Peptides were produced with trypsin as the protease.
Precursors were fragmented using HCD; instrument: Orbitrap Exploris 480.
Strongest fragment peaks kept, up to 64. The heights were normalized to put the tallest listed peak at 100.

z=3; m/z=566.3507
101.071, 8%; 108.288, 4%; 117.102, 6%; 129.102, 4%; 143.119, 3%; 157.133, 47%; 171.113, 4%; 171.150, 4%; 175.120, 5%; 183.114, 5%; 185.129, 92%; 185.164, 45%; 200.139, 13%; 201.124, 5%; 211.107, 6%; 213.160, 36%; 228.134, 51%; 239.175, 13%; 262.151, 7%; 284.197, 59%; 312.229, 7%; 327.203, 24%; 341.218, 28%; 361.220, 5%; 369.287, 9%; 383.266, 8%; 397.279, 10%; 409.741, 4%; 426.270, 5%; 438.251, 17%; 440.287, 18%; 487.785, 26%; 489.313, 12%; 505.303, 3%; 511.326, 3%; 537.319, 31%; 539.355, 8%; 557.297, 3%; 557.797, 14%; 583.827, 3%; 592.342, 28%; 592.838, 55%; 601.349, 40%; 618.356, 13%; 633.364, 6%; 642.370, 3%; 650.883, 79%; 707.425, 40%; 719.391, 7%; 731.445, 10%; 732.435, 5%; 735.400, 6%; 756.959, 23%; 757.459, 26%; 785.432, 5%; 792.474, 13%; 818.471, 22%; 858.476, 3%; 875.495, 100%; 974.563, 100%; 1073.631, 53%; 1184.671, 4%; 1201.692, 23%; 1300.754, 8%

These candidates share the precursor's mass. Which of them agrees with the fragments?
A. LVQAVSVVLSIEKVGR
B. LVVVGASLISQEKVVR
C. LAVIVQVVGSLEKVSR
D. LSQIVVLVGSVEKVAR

C, LAVIVQVVGSLEKVSR.

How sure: firm
Peaks accounted for: 175.120 is y1; 262.151 is y2; 361.220 is y3; 489.313 is y4; 618.356 is y5; 731.445 is y6; 818.471 is y7; 409.741 is y7++; 875.495 is y8; 438.251 is y8++; 974.563 is y9; 487.785 is y9++; 1073.631 is y10; 537.319 is y10++; 1201.692 is y11; 601.349 is y11++; 1300.754 is y12; 650.883 is y12++; 707.425 is y13++; 756.959 is y14++; 792.474 is y15++; 185.129 is b2; 284.197 is b3; 397.279 is b4; 858.476 is y8-NH3; 1184.671 is y11-NH3; 592.342 is y11-H2O++; 592.838 is y11-NH3++; 642.370 is y12-NH3++; 157.133 is a2; 369.287 is a4; 143.119 is internal-AV-CO; 171.113 is internal-AV; 183.114 is internal-SL-H2O; 185.164 is internal-VI-CO; 200.139 is internal-VQ-CO; 201.124 is internal-SL; 213.160 is internal-VI; 228.134 is internal-VQ; 312.229 is internal-VIV; 327.203 is internal-VQV; 341.218 is internal-IVQ; 383.266 is internal-AVIV; 426.270 is internal-VQVV; 440.287 is internal-VIVQ; 101.071 is imm(Q); 757.459 is y14++ isotope